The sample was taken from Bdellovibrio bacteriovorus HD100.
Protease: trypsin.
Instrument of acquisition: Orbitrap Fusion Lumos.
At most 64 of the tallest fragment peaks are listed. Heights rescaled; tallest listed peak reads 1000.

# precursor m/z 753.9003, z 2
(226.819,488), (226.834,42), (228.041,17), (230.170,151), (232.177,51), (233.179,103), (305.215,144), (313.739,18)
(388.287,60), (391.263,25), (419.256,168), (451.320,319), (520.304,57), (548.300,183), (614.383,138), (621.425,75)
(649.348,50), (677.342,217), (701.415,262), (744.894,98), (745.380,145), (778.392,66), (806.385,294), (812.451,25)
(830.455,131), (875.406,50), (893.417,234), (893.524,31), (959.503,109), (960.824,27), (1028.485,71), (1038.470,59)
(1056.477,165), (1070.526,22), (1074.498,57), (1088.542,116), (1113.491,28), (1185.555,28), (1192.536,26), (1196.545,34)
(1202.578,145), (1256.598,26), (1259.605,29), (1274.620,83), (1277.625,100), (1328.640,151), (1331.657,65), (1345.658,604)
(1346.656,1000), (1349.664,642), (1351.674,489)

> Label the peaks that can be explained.
451.320 → y1
614.383 → y2
701.415 → y3
830.455 → y4
959.503 → y5
1088.542 → y6
419.256 → b1
548.300 → b2
677.342 → b3
806.385 → b4
893.417 → b5
1056.477 → b6
812.451 → y4-H2O
1070.526 → y6-H2O
875.406 → b5-H2O
1038.470 → b6-H2O
391.263 → a1
520.304 → a2
649.348 → a3
778.392 → a4
1028.485 → a6
744.894 → p-H2O++
745.380 → p-NH3++
305.215 → tag ion

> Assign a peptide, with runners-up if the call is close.
(tmtpro)-NEEESYK(tmtpro)
Certainty: 0.99
Runners-up: nothing close